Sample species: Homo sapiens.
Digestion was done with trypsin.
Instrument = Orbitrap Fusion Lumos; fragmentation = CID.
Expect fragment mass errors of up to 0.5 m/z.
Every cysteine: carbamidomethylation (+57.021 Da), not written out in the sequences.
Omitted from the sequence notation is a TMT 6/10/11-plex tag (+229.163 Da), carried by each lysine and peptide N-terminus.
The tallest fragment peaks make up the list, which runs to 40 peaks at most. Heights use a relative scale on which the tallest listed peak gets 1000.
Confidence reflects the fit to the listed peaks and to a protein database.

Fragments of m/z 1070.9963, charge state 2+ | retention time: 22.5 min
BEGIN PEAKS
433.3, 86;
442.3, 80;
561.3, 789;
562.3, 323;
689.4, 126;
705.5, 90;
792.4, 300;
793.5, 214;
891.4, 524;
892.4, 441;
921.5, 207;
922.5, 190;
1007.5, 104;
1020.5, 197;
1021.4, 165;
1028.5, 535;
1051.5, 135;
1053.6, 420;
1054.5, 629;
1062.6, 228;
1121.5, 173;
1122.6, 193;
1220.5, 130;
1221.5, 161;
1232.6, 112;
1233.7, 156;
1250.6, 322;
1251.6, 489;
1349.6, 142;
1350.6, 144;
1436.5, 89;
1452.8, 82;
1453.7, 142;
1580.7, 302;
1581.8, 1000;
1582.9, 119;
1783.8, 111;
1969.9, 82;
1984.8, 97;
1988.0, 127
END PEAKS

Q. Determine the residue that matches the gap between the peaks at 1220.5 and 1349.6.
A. The gap comes to 129.1. The residue that fits is glutamate (E), residue mass 129.0.

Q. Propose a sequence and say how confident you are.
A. ESDGASDEAEESGSQGK (very strong, 99%)

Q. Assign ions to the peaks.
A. y(2) at 433.3, b(3) or y(3) at 561.3, b(5) at 689.4, y(5) at 705.5, y(6) at 792.4, b(7) at 891.4, y(7) at 921.5, b(8) at 1020.5, y(9) at 1121.5, b(10) at 1220.5, y(10)-18 at 1232.6, y(10) at 1250.6, b(11) at 1349.6, b(11) iso1 at 1350.6, b(12) at 1436.5, y(12) at 1452.8, y(14) at 1580.7

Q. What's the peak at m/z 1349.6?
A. m/z 1349.6 is due to b(11), that is, the first 11 residues (ESDGASDEAEE), charge 1+.

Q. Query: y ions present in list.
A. y2, y5, y6, y7, y9, y10, y12 and y14.